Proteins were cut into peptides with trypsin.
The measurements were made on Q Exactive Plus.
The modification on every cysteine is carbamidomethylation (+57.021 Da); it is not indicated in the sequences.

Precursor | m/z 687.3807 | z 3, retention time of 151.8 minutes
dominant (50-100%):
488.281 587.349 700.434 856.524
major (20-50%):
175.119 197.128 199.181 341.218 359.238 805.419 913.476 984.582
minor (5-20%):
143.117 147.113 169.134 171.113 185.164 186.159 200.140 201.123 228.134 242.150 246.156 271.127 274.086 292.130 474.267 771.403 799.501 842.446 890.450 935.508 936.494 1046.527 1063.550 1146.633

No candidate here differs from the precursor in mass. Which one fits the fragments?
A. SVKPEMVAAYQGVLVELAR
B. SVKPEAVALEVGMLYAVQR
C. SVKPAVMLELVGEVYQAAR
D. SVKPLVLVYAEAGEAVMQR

Choice A (SVKPEMVAAYQGVLVELAR).

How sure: very strong, 99%
Marked peaks:
* 143.117 = int. VA-CO
* 171.113 = int. VA
* 175.119 = y1
* 242.150 = int. VAA
* 246.156 = y2
* 292.130 = int. YQ
* 359.238 = y3
* 488.281 = y4
* 587.349 = y5
* 700.434 = y6
* 771.403 = b7
* 799.501 = y7
* 842.446 = b8
* 856.524 = y8
* 913.476 = b9
* 984.582 = y9